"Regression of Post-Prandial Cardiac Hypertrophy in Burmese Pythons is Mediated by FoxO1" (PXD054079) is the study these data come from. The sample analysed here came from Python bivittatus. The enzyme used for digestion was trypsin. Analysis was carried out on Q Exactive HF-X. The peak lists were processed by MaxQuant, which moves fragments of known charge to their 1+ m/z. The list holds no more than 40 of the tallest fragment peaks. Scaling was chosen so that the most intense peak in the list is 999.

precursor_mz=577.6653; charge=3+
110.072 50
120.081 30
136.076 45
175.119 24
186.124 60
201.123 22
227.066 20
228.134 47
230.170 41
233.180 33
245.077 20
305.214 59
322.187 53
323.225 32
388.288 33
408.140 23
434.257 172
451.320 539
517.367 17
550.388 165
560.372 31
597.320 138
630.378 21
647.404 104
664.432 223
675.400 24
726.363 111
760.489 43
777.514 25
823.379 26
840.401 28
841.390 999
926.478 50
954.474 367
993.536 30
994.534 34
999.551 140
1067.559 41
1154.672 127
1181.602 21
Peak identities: y1 +K(+304.21) = 451.320, y2 +V = 550.388, y3 +N = 664.432, y4 +L = 777.514, b1 +(+304.21)-E = 434.257, b2 +Y = 597.320, b3 +Q(+0.98) = 726.363, b4 +D = 841.390, b5 +L = 954.474, b6 +L = 1067.559, b7 +N = 1181.602, y3-NH3 = 647.404, y4-NH3 = 760.489, b4-H2O = 823.379, a5 = 926.478, int. LN = 228.134, int. Q(+0.98)D = 245.077, int. YQ(+0.98)D = 408.140, imm(Y) = 136.076, intact tag = 305.214
Rank 1: (+304.21)-EYQ(+0.98)DLLNVK(+304.21)
Estimated confidence: 99%
Mods: a TMTpro tag on the N-terminus, deamidation on Q3 and a TMTpro tag on K9 | Bond coverage: 8 of 8 | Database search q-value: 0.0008 | Order taken from the database: none